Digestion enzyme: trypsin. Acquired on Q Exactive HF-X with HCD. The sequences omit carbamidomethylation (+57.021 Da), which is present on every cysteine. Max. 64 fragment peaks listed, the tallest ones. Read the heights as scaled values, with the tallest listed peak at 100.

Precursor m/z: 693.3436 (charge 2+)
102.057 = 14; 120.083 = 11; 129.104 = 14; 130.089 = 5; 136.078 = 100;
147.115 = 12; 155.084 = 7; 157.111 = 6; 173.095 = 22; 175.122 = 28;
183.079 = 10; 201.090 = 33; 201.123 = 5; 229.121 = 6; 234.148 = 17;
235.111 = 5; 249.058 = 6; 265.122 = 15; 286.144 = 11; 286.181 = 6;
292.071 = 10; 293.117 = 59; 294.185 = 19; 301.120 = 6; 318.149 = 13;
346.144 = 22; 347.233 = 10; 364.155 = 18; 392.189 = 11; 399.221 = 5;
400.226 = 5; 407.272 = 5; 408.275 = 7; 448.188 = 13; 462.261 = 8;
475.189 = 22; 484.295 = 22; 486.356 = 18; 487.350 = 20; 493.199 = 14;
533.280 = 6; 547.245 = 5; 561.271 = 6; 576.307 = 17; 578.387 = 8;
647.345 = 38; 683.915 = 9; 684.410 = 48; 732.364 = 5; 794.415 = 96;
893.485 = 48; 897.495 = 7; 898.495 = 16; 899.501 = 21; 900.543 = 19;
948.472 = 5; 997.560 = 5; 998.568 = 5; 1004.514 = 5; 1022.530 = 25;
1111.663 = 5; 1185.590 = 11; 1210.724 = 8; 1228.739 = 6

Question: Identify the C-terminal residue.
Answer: Lysine (K)

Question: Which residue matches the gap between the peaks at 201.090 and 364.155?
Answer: Observed difference: 163.065. Matching residue: tyrosine (Y). Residue mass: 163.063.

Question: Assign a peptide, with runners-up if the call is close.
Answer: EAYEVFANDISK (secure, 99%)

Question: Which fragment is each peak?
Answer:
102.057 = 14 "a1"; 120.083 = 11 "F immonium"; 129.104 = 14 "y1-H2O"; 130.089 = 5 "y1-NH3"; 136.078 = 100 "Y immonium";
147.115 = 12 "y1"; 155.084 = 7 "?"; 157.111 = 6 "?"; 173.095 = 22 "a2"; 175.122 = 28 "?";
183.079 = 10 "b2-H2O"; 201.090 = 33 "b2"; 201.123 = 5 "?"; 229.121 = 6 "internal-EV"; 234.148 = 17 "y2";
235.111 = 5 "internal-AY"; 249.058 = 6 "?"; 265.122 = 15 "internal-YE-CO"; 286.144 = 11 "?"; 286.181 = 6 "?";
292.071 = 10 "?"; 293.117 = 59 "internal-YE"; 294.185 = 19 "?"; 301.120 = 6 "internal-AND"; 318.149 = 13 "?";
346.144 = 22 "b3-H2O"; 347.233 = 10 "y3"; 364.155 = 18 "b3"; 392.189 = 11 "internal-YEV"; 399.221 = 5 "?";
400.226 = 5 "?"; 407.272 = 5 "?"; 408.275 = 7 "?"; 448.188 = 13 "internal-FAND"; 462.261 = 8 "y4";
475.189 = 22 "b4-H2O"; 484.295 = 22 "?"; 486.356 = 18 "?"; 487.350 = 20 "?"; 493.199 = 14 "b4";
533.280 = 6 "?"; 547.245 = 5 "?"; 561.271 = 6 "?"; 576.307 = 17 "y5"; 578.387 = 8 "?";
647.345 = 38 "y6"; 683.915 = 9 "?"; 684.410 = 48 "?"; 732.364 = 5 "?"; 794.415 = 96 "y7";
893.485 = 48 "y8"; 897.495 = 7 "?"; 898.495 = 16 "?"; 899.501 = 21 "?"; 900.543 = 19 "?";
948.472 = 5 "?"; 997.560 = 5 "?"; 998.568 = 5 "?"; 1004.514 = 5 "y9-H2O"; 1022.530 = 25 "y9";
1111.663 = 5 "?"; 1185.590 = 11 "y10"; 1210.724 = 8 "?"; 1228.739 = 6 "?"